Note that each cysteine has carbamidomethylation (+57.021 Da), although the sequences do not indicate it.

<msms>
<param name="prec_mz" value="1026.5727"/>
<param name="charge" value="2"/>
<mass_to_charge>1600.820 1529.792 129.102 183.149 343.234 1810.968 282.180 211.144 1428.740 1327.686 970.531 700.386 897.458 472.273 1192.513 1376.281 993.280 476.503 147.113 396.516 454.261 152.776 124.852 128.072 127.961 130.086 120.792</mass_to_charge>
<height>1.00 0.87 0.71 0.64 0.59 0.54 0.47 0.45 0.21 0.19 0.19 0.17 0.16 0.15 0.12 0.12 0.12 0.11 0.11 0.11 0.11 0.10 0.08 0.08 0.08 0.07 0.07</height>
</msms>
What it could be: {"IKPIATTNWEVVEVEPVK": "99%"}
Modifications: none; Molecular formula: C95H154N22O28; Precursor mass error: +0.3 ppm; Matched intensity: 82%; Cleavages seen: 9 of 17; Source protein: U3 small nucleolar RNA-associated protein 14 homolog B (LOC113507675, A0A7E5WZR5); Position in protein: 447-464; Protein's organism: Trichoplusia ni
Assigned peaks:
y1	147.113
y3	343.234
y4	472.273
y6	700.386
y11	1327.686
y12	1428.740
y13	1529.792
y14	1600.820
y16	1810.968
y1-H2O	129.102
y1-NH3	130.086
y4-H2O	454.261
internal-PI-CO	183.149
internal-PI	211.144
internal-PIA	282.180

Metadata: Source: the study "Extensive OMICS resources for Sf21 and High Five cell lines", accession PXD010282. Species listed for the study: Spodoptera frugiperda and Trichoplusia ni. Cleavage enzyme: trypsin. Peaks come from MaxQuant's processed lists, in which most multiply charged fragments are given as 1+.